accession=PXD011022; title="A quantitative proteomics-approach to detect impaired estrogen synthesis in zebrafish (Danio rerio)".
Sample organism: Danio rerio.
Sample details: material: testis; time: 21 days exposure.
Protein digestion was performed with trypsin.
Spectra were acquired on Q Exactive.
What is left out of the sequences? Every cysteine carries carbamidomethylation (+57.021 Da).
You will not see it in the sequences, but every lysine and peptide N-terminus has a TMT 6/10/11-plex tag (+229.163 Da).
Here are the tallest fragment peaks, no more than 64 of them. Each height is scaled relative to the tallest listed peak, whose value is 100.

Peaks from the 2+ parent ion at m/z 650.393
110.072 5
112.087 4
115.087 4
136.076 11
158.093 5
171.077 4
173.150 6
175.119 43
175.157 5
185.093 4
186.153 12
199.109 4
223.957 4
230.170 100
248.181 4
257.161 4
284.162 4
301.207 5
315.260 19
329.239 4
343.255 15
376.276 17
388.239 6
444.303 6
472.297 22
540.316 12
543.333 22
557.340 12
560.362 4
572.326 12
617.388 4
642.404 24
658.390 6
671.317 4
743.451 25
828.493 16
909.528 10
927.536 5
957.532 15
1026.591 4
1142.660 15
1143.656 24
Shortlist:
1. IEAVTPSVVR	99%
Share of listed intensity explained: 71%; Source protein: Mitochondrial-processing peptidase subunit beta (uqcrc1, Q6PBH6); Position in protein: 427-436; Taxon: Danio rerio; Order not shown by the fragments: P6-S7
Peaks accounted for:
* 112.087 = immonium R-NH3
* 158.093 = y1-NH3
* 175.119 = y1
* 185.093 = int. PS
* 199.109 = int. TP
* 230.170 = whole tag
* 257.161 = y2-NH3
* 284.162 = int. PSV
* 315.260 = a1
* 343.255 = b1
* 444.303 = a2
* 472.297 = b2
* 540.316 = y5-NH3
* 543.333 = b3
* 557.340 = y5
* 642.404 = b4
* 658.390 = y6
* 743.451 = b5
* 828.493 = y8
* 909.528 = b7-H2O
* 927.536 = b7
* 957.532 = y9